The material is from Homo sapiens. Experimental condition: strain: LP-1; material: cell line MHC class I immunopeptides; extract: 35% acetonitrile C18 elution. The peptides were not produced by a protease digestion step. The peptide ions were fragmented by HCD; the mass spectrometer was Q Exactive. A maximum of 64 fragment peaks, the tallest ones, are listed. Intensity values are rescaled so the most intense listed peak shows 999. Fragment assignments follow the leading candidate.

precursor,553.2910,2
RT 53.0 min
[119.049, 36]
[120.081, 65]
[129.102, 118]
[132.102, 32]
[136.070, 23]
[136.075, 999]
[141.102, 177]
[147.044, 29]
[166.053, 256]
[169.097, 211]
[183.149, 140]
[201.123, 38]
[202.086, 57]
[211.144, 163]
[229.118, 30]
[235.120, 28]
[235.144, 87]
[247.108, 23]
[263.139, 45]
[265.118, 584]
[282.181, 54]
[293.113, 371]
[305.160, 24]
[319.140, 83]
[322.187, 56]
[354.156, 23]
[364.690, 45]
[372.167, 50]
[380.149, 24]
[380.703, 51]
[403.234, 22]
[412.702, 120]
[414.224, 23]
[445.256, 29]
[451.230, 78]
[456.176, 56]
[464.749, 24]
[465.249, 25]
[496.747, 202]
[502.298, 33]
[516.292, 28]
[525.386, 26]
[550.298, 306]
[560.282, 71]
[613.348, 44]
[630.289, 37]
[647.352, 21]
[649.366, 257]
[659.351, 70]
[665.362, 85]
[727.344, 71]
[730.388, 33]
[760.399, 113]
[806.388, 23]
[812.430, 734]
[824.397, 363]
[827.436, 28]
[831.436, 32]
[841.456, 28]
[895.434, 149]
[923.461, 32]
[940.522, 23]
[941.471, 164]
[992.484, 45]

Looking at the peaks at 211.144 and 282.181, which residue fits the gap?
The residue matching the gap of 71.037 is alanine (A), residue mass 71.037.

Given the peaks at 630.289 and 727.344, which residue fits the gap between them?
The spacing comes out at 97.055. That corresponds to proline (P), residue mass 97.053.

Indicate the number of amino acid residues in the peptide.
10 amino acid residues.

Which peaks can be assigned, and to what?
166.053 (y1), 265.118 (y2), 380.149 (y3), 630.289 (y5), 727.344 (y6), 824.397 (y7), 412.702 (y7 2+), 895.434 (y8), 992.484 (y9), 496.747 (y9 2+), 211.144 (b2), 282.181 (b3), 613.348 (b6), 841.456 (b8), 940.522 (b9), 201.123 (y2-CH4SO), 760.399 (y7-CH4SO), 806.388 (y7-H2O), 380.703 (y7-CH4SO 2+), 831.436 (y8-CH4SO), 464.749 (y9-CH4SO 2+), 183.149 (a2), 445.256 (internal-PPHI), 465.249 (internal-HIDV), 560.282 (internal-PPHID), 659.351 (internal-PPHIDV)

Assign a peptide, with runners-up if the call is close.
LPAPPHIDVM[Oxidation]
Confidence: very high, 99%

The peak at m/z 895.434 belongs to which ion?
m/z 895.434, ion y8, the last 8 residues (APPHIDVM), charge 1+.

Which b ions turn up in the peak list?
b2, b3, b6, b8 and b9.

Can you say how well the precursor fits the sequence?
Expected m/z 553.2892; deviation +3.3 ppm.